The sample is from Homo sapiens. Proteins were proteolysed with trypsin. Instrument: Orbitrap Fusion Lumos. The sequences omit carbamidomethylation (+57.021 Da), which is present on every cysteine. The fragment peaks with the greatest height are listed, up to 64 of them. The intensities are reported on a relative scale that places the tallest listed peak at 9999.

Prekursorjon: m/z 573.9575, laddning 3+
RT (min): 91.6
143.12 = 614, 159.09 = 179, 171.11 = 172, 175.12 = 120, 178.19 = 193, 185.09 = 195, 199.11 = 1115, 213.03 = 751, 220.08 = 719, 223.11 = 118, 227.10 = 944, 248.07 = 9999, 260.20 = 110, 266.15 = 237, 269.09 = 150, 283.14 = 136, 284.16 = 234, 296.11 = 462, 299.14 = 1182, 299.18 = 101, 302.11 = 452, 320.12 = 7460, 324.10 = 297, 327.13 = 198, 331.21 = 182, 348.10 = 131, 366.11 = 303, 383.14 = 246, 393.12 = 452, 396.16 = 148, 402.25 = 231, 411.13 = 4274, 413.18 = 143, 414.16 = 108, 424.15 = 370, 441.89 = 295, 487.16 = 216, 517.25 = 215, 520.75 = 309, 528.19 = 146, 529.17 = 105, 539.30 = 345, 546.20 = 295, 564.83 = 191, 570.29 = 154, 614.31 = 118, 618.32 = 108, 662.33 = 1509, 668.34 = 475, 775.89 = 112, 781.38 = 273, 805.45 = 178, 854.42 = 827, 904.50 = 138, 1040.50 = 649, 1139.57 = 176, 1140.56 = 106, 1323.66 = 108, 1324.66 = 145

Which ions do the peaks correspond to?
y1+ +R 175.12
y3+ +GV 331.21
y4+ +A 402.25
y5+ +H 539.30
y6+ +E 668.34
y7+ +W 854.42
y8+ +W 1040.50
y8++ 520.75
y9+ +V 1139.57
y9++ 570.29
y11+ +PS 1323.66
y11++ 662.33
y13+++ +PE 517.25
b2+ +GL 171.11
a2+ 143.12
W immonium 159.09
y11+ 13C 1324.66

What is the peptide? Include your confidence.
{"GLPEPSVWWEHAGVR": "99%"}